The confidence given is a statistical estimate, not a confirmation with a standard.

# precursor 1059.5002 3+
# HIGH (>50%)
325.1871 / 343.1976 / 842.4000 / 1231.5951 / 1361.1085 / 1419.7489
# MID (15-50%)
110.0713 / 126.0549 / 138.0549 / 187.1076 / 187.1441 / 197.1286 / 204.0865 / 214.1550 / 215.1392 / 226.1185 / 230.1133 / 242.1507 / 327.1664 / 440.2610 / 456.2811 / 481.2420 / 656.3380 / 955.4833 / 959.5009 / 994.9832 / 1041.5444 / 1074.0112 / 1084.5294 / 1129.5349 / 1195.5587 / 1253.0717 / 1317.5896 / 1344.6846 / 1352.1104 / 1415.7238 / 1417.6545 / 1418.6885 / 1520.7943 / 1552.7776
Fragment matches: 440.2610 -> y4, 656.3380 -> y6 +SE, 842.4000 -> y8 +GE, 955.4833 -> y9 +L, 1084.5294 -> y10 +E, 1231.5951 -> y11 +F, 1344.6846 -> y12 +I, 1415.7238 -> y13 +A, 1552.7776 -> y14 +H, 994.9832 -> y17++ +YLC[+57.0215], 1074.0112 -> y19++ +GT, 1195.5587 -> y21++ +DQ, 1253.0717 -> y22++ +D, 1317.5896 -> y23++ +E, 1361.1085 -> y24++ +S, 1417.6545 -> y25++ +L, 215.1392 -> b2 +IT, 343.1976 -> b3 +Q, 456.2811 -> b4 +L, 1129.5349 -> y20-NH3++, 1352.1104 -> y24-H2O++, 197.1286 -> b2-H2O, 325.1871 -> b3-H2O, 187.1441 -> a2, 214.1550 -> int QL-CO, 230.1133 -> int TQ, 242.1507 -> int QL, 110.0713 -> imm(H)
Call: ITQLSEDDQGTYLC[+57.0215]HAIFELGESEGHVK
Estimated probability: 99%
Matched intensity: 74% | Bonds covered: 17 of 27 | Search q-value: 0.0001 | From protein: Embigin (EMB, A0AAA9SGX1) | Position in protein: 314-341 | Observed mass: 3175.479 Da | Order taken from the database: I1-T2, D8-Q9, G10-T11, Y12-C14, G21-E22, S23-E24, G25-K28

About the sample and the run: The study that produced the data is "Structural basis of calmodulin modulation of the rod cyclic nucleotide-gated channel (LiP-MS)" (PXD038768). The sample derives from Bos taurus. Rod outer segments in LiP buffer, calmodulin titration, 5 min proteinase K or water, boiled, deoxycholate, TCEP/iodoacetamide, trypsin/Lys-C, C18 cleanup; Easy-nLC 1200 C18 120 min gradient, Orbitrap Exploris 480, 41-window DIA; pooled DDA for library. Conditions of this sample: material: rod outer segment membranes. Proteins were digested with trypsin. Fragmentation: HCD; instrument: Orbitrap Exploris 480.